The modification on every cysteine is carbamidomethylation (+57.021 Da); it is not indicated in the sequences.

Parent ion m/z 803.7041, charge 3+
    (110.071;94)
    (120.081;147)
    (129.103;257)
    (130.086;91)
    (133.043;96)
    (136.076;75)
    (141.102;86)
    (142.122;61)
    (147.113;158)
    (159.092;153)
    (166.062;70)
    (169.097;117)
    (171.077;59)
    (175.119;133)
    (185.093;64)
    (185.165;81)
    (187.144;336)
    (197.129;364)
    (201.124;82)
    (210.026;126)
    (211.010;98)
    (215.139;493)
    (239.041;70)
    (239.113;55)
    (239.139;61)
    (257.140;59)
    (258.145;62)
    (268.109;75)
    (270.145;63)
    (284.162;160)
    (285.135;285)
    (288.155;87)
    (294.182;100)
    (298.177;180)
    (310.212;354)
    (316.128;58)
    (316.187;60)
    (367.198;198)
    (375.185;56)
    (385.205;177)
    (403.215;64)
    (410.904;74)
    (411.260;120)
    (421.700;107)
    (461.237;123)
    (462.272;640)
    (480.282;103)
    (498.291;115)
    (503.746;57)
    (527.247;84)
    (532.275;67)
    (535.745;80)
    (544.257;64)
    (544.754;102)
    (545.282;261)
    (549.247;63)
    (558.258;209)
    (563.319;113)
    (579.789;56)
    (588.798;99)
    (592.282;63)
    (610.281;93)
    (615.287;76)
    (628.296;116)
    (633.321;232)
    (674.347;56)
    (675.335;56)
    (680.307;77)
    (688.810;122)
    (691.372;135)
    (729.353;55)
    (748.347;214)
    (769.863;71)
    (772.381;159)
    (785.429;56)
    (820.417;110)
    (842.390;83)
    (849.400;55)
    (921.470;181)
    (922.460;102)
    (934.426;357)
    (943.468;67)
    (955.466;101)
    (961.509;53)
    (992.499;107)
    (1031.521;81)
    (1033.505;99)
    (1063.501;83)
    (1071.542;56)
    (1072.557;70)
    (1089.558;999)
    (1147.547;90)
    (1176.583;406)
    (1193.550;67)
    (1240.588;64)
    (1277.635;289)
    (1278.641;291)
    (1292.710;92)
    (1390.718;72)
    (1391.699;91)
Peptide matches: {"FHTNRGEICFNVWDTAGQEK": 0.99}
Mods: only the fixed ones
Molecular formula: C105H153N31O33S
Calculated mass: 2408.0968 Da
Mass error: -2.6 ppm
Bond coverage: 12 of 19
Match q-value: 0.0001
From protein: GTP-binding nuclear protein (DPMN_015507, A0A9D4S683)
Protein positions: 49-68
Fragment matches: 147.11 y1+, 461.24 y4+, 532.28 y5+, 633.32 y6+, 748.35 y7+, 934.43 y8+, 1033.51 y9+, 1147.55 y10+, 285.14 b2+, 842.39 b7+, 421.70 b7++, 955.47 b8+, 558.26 b9++, 688.81 b11++, 129.10 y1-H2O+, 130.09 y1-NH3+, 258.15 y2-H2O+, 549.25 b9-H2O++, 680.31 b11-NH3++, 257.14 a2+, 110.07 immonium H, 120.08 immonium F, 133.04 immonium C(cam), 159.09 immonium W

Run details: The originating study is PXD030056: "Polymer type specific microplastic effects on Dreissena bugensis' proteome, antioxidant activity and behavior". organism=Dreissena rostriformis bugensis. Experimental condition: material: digestive gland. Protease: trypsin. MS/MS acquired on Q Exactive HF-X.